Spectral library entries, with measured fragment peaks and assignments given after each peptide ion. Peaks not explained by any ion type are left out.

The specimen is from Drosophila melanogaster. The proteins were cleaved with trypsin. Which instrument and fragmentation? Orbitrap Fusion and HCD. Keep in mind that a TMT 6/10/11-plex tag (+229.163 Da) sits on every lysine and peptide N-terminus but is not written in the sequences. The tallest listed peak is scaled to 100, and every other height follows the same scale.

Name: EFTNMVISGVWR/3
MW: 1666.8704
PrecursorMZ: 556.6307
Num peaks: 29
158.093 3 y1-NH3
159.092 12 imm. W
175.119 14 y1
230.171 3 cleaved tag
240.135 3 ISG-H2O internal
258.145 2 ISG internal
331.218 2 a1
344.172 20 y2-NH3
359.213 14 b1
361.199 5 y2
430.209 3 SGVW internal
460.267 3 y3
478.287 3 a2
506.282 13 b2
517.289 20 y4
579.335 3 a3
587.294 3 y5-NH3
589.320 9 b3-H2O
604.321 58 y5
607.330 17 b3
693.379 14 a4
699.396 4 y6-H2O
703.363 8 b4-H2O
717.406 66 y6
721.373 100 b4
816.475 13 y7
824.420 15 a5
852.415 40 b5
951.484 7 b6
Est. probability: 99%

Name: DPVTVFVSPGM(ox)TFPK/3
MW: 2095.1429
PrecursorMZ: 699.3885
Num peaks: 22
120.081 21 imm. F
155.081 6 PG internal
230.170 28 cleaved tag
302.116 10 PGM(ox) internal
345.196 22 b1
376.275 35 y1
473.328 100 y2
541.318 11 b3
620.396 16 y3
624.354 17 b4-H2O
642.365 26 b4
678.365 8 y10^2
713.440 6 a5
721.443 11 y4
723.422 9 b5-H2O
741.433 40 b5
861.505 9 y6-CH4SO
888.502 32 b6
958.555 9 y7-CH4SO
987.570 11 b7
1074.600 7 b8
1075.605 7 b8 13C
Est. probability: 98%

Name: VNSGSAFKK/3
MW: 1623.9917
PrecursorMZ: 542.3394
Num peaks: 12
230.170 100 cleaved tag
301.243 19 a1
329.238 18 b1
376.275 36 y1
443.281 9 b2
536.664 7 prec-NH3^3
548.349 7 y6^2
591.866 11 y7^2
625.369 6 b8^2
648.887 35 y8^2
674.367 8 b5
745.404 7 b6
Est. probability: 99%

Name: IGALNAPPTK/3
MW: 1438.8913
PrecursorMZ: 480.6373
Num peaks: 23
228.134 3 LN internal
230.170 27 cleaved tag
287.691 28 y3^2
315.259 7 a1
327.212 2 y4-H2O^2
336.218 32 y4^2
343.254 11 b1
376.275 43 y1
400.275 13 b2
443.318 12 a3
459.313 4 y2-H2O
471.312 70 b3
477.323 36 y2
556.365 5 y3-H2O
556.402 9 a4
574.376 100 y3
584.396 49 b4
653.418 5 y4-H2O
670.445 13 a5
671.427 30 y4
698.440 91 b5
741.482 12 a6
769.477 20 b6
Est. probability: 99%